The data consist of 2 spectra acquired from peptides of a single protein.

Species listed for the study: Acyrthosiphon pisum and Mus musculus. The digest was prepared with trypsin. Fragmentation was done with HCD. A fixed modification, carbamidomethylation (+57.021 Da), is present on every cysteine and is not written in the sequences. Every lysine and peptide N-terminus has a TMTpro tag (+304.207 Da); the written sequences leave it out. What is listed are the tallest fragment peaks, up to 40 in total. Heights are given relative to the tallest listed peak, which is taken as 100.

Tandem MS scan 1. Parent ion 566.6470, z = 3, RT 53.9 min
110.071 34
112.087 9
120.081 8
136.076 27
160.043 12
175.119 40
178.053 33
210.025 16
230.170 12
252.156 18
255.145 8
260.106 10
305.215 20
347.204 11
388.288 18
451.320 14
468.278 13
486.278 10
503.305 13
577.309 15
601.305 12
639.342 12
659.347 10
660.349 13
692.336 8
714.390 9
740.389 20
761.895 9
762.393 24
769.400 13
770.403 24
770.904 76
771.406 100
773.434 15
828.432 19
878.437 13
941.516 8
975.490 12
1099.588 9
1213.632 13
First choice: YNGTLNLDRATR, 99%
Ion assignments: 175.12 y1, 347.20 y3, 503.31 y4, 252.16 y4^2+, 468.28 b1, 639.34 b3, 740.39 b4, 486.28 y4-17, 601.31 y5-17, 714.39 y6-17, 828.43 y7-17, 941.52 y8-17, 1099.59 y10-17, 1213.63 y11-17, 112.09 immonium R-17, 136.08 immonium Y, 305.22 intact tag

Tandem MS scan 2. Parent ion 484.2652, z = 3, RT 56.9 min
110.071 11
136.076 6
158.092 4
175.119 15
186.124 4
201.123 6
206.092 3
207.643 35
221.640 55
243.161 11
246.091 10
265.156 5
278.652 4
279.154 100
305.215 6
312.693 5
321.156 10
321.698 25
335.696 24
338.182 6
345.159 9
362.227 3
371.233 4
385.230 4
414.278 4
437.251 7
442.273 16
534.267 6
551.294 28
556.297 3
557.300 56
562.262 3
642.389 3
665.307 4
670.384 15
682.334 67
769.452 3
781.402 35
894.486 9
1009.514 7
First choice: HDLVMNVYR, 99%
Ion assignments: 175.12 y1, 338.18 y2, 437.25 y3, 551.29 y4, 682.33 y5, 781.40 y6, 894.49 y7, 1009.51 y8, 442.27 b1, 221.64 b1^2+, 557.30 b2, 279.15 b2^2+, 670.38 b3, 335.70 b3^2+, 769.45 b4, 385.23 b4^2+, 158.09 y1-17, 321.16 y2-17, 534.27 y4-17, 665.31 y5-17, 414.28 a1, 642.39 a3, 246.09 int(MN), 345.16 int(VMN), 110.07 immonium H, 136.08 immonium Y, 305.22 intact tag

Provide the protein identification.
Fatty acid synthase (Fasn, P19096, Mus musculus).